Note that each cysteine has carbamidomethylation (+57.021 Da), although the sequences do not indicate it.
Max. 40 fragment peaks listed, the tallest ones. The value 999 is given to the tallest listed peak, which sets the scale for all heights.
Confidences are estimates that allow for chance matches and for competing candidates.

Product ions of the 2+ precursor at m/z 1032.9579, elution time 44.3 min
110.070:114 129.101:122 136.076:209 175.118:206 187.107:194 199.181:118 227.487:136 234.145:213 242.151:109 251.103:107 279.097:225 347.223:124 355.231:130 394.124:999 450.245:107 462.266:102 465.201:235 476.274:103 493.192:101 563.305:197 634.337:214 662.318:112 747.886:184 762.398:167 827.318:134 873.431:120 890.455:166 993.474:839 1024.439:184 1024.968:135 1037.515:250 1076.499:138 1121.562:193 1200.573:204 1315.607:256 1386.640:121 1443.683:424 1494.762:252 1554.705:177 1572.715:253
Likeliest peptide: YDDVEGAN(deam)YFQQASELSK [99%]
Calculated monoisotopic mass: 2063.8960 Da
Bond coverage: 15 of 17
Observed mass: 2063.901 Da
Fragment assignments:
234.145	y2
347.223	y3
476.274	y4
563.305	y5
634.337	y6
762.398	y7
890.455	y8
1037.515	y9
1200.573	y10
1315.607	y11
1386.640	y12
1443.683	y13
1572.715	y14
279.097	b2
394.124	b3
493.192	b4
129.101	y1-H2O
873.431	y8-NH3
1554.705	y14-H2O
251.103	a2
1024.439	p-NH3^2
136.076	imm Y

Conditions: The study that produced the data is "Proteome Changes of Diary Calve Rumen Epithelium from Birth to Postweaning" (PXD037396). Sample source (organism): Bos taurus. Conditions of this sample: strain: Holstein; material: rumen epithelium. Digestion enzyme: trypsin. Mass spectrometer Q Exactive HF, fragmentation HCD.